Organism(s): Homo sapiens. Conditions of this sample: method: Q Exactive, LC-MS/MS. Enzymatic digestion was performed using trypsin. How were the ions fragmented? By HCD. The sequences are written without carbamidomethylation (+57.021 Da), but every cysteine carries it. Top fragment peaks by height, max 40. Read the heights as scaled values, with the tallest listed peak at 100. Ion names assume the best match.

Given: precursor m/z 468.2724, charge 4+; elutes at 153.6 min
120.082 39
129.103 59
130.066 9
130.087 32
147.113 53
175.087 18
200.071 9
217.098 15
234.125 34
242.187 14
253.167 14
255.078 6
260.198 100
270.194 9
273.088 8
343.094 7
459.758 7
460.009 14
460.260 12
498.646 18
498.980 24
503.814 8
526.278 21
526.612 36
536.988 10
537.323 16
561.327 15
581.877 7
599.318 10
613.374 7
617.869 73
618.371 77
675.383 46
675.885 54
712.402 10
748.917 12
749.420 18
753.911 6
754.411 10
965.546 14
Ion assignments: 147.113 (y1), 260.198 (y2), 498.646 (y13+++), 536.988 (y14+++), 129.103 (y1-H2O), 130.087 (y1-NH3), 242.187 (y2-H2O), 234.125 (a2), 120.082 (imm F), 498.980 (y13+++ 13C), 537.323 (y14+++ 13C)
Call: NFDLRPGVIVRDLDLK (confidence 0.90)
PTMs: none | Formula: C84H140N24O24 | Bonds covered: 4 of 15 | Neutral mass: 1869.060 Da | Stretches of unproven order: N1-F2, L4-D14